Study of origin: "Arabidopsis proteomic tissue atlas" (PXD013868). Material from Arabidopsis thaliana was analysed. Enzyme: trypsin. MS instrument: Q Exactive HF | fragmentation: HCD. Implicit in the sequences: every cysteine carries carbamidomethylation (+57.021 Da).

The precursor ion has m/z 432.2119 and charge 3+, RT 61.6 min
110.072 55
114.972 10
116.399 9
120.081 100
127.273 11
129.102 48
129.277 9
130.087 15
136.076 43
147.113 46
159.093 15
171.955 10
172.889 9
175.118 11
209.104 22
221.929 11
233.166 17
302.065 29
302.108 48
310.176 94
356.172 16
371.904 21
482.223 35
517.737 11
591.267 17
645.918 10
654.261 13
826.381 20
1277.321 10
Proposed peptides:
1) LFAHGTWGDYK, probability 0.99
Mods: none
Calculated monoisotopic mass: 1293.6142 Da
Observed mass: 1293.614 Da
Peak annotations: 147.113 y1; 310.176 y2; 482.223 y4; 826.381 y7; 517.737 y9++; 591.267 y10++; 129.102 y1-H2O; 130.087 y1-NH3; 233.166 a2; 209.104 int(AH); 356.172 int(FAH); 110.072 imm H; 120.081 imm F; 136.076 imm Y; 159.093 imm W